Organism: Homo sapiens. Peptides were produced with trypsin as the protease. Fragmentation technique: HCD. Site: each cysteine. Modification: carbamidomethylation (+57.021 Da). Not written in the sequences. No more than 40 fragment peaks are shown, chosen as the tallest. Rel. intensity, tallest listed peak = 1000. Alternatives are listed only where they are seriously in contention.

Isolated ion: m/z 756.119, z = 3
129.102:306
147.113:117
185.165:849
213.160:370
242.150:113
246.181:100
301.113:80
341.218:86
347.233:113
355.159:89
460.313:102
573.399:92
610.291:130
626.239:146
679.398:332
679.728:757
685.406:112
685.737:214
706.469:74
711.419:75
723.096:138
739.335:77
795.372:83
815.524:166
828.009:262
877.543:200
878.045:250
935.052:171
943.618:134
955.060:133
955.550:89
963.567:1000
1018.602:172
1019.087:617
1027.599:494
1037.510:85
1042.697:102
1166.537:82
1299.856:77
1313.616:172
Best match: VLQGDVNEIQKVKLEILTVK - 0.99
Modified residues: none | Calculated mass: 2265.3308 Da | Bond coverage: 14 of 19 | Taxon: Homo sapiens | Observed mass: 2265.335 Da | Order not fixed by the main ion series: N7-E8, I9-V12, L14-E15
Explained peaks: [(147.113, "y1"), (246.181, "y2"), (347.233, "y3"), (460.313, "y4"), (573.399, "y5"), (815.524, "y7"), (943.618, "y8"), (706.469, "y12^2"), (828.009, "y14^2"), (877.543, "y15^2"), (935.052, "y16^2"), (963.567, "y17^2"), (1027.599, "y18^2"), (723.096, "y19^3"), (213.160, "b2"), (341.218, "b3"), (129.102, "y1-18"), (955.060, "y17-17^2"), (1019.087, "y18-17^2"), (185.165, "a2"), (242.150, "LQ internal"), (301.113, "QGD internal"), (878.045, "y15^2 isotope")]